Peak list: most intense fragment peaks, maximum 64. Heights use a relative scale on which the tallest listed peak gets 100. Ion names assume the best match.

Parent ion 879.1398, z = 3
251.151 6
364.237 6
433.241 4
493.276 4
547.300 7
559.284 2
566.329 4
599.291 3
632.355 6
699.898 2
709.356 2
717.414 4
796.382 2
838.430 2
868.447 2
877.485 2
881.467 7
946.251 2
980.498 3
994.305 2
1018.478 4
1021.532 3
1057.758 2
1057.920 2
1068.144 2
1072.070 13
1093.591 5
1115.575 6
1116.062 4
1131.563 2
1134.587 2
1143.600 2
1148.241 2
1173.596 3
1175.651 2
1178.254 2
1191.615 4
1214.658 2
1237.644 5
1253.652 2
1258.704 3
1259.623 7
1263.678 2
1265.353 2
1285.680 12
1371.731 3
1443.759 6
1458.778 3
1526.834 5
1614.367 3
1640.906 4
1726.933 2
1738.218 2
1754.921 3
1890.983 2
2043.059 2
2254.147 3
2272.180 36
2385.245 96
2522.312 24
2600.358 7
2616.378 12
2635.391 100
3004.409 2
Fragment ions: y5 = 433.24, y9 = 881.47, y10 +D(na) = 1018.48, y11 +L = 1131.56, y13 +GA = 1259.62, y15 +AL = 1443.76, y18 +ALV = 1726.93, y21++ +DSL = 1021.53, y22++ +T = 1072.07, y23 +E = 2272.18, y24 +L = 2385.25, y25 +H = 2522.31, b2 +LH = 251.15, b3 +L = 364.24, b4 +E = 493.28, b6 +TD = 709.36, b7 +S = 796.38, b9 +LA = 980.50, b10 +L = 1093.59, b10++ = 547.30, b12 +VA = 1263.68, b12++ = 632.36, b14++ +LG = 717.41, b17 +ALD(na) = 1754.92, y23-H2O = 2254.15, precursor = 2635.39
Top candidate: LHLETDSLALVALGALDTALYAAGSK, carrying a sodium ion in place of a proton (+21.982 Da) at an undetermined site, probability 90%
Measured neutral mass: 2634.398 Da

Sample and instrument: Organism of origin: Homo sapiens. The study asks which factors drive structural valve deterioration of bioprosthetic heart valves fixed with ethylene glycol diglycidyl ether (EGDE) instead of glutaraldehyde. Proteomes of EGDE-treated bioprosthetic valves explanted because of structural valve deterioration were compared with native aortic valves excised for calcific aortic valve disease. Digestion enzyme: trypsin. The peptides were measured on maXis.